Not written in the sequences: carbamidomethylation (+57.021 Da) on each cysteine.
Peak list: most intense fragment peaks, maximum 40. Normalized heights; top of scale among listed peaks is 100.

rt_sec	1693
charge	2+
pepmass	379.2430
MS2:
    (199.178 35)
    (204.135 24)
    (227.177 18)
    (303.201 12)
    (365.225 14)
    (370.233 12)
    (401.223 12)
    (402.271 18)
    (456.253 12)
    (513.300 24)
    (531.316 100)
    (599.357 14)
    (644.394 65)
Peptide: IIDLVGK
Assignment confidence: 65%
Next best: ILEALAK, probability 30%
Different peptides fit this precursor.
Fragment ions (first sequence):
a2: 199.178
y2: 204.135
b2: 227.177
y3: 303.201
precursor-H2O++: 370.233
y5-H2O: 513.300
y5: 531.316
y6: 644.394

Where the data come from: The sample under study is from Mus musculus. Sample conditions: time: adult. Cleaved with trypsin. Recorded on TripleTOF 5600.